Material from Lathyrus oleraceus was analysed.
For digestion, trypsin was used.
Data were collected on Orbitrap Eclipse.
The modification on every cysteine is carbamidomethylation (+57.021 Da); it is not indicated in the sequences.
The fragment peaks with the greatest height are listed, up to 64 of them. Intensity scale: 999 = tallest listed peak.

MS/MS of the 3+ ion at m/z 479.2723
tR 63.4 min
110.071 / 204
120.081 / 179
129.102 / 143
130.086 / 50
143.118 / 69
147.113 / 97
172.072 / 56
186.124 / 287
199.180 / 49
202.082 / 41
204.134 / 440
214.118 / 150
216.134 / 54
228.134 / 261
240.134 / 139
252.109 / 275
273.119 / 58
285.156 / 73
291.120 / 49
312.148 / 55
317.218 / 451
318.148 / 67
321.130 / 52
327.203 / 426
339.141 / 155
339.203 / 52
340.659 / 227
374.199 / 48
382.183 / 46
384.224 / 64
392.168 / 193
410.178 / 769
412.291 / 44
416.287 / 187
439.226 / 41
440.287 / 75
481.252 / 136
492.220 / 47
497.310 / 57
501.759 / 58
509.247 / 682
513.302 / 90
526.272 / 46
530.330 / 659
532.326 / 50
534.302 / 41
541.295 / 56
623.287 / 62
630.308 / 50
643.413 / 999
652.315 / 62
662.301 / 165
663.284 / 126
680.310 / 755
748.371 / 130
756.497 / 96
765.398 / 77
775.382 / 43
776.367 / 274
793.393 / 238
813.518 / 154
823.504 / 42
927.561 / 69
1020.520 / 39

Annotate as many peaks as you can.
y1 at 147.113 | y2 at 204.134 | y3 at 317.218 | y4 at 416.287 | y5 at 530.330 | y6 at 643.413 | y7 at 756.497 | y8 at 813.518 | y9 at 927.561 | b2 at 252.109 | b3 at 339.141 | b4 at 410.178 | b5 at 509.247 | b6 at 623.287 | b6(2+) at 312.148 | b7 at 680.310 | b7(2+) at 340.659 | b8 at 793.393 | b10 at 1020.520 | y1-H2O at 129.102 | y1-NH3 at 130.086 | y2-H2O at 186.124 | y5-NH3 at 513.302 | b3-H2O at 321.130 | b4-H2O at 392.168 | b5-NH3 at 492.220 | b7-H2O at 662.301 | b7-NH3 at 663.284 | b8-H2O at 775.382 | b8-NH3 at 776.367 | b10-H2O(2+) at 501.759 | a4 at 382.183 | a5 at 481.252 | a7 at 652.315 | a8 at 765.398 | internal NG at 172.072 | internal NS at 202.082 | internal VN at 214.118 | internal IN at 228.134 | internal NSA at 273.119 | internal AVN at 285.156 | internal INV at 327.203 | internal VNGL at 384.224 | internal LINV at 440.287 | immonium H at 110.071

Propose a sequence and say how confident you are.
HNSAVNGLINVIGK
Estimated probability: 0.99

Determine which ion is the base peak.
m/z 643.413 is identified as y6, representing the last 6 residues (INVIGK), charge 1+.

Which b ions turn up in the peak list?
b2, b3, b4, b5, b6, b7, b8 and b10.

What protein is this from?
Short-chain dehydrogenase TIC 32, chloroplastic (TIC32, Q6RVV4, Pisum sativum), residues 241 to 254 (not unique: other genes encoding it, 2).